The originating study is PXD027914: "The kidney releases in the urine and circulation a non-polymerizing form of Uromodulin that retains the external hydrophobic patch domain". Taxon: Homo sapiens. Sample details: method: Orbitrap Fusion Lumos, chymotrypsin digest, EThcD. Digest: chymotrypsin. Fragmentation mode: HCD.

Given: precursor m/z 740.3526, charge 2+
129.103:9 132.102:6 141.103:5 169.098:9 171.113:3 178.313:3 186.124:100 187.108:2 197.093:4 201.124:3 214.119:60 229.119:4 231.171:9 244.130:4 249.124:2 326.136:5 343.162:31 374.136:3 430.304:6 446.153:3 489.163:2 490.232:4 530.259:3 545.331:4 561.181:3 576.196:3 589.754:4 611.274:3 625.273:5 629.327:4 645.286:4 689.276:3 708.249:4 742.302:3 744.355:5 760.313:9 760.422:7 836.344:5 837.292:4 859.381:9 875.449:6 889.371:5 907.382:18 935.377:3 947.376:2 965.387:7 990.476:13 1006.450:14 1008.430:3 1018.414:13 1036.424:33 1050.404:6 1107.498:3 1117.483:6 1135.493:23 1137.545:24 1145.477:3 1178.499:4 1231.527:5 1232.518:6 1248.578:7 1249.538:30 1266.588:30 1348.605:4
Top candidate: NVEFDDSQDKAVL - 99%
Mods: none; Formula: C63H98N16O25; Calculated mass: 1478.6889 Da; Precursor error: +1.2 ppm; Bonds covered: 10 of 12; Source protein: Carbonic anhydrase 2 (CA2, P00918); Location: 67-79; Order not shown by the fragments: N1-V2, S7-Q8
Ion assignments: 132.10 = y1+ | 171.11 = internal-AV | 186.12 = a2+ | 197.09 = b2-NH3+ | 201.12 = internal-VE-CO | 214.12 = b2+ | 229.12 = internal-VE | 231.17 = y2+ | 244.13 = internal-DK | 326.14 = b3-NH3+ | 343.16 = b3+ | 430.30 = y4+ | 446.15 = internal-DDSQ | 490.23 = b4+ | 545.33 = y5+ | 589.75 = b10++ | 625.27 = b11++ | 760.42 = y7+ | 875.45 = y8+ | 907.38 = a8+ | 935.38 = b8+ | 990.48 = y9+ | 1050.40 = b9+ | 1137.55 = y10+ | 1178.50 = b10+ | 1231.53 = b11-H2O+ | 1232.52 = b11-NH3+ | 1248.58 = y11-H2O+ | 1249.54 = b11+ | 1266.59 = y11+ | 1348.61 = b12+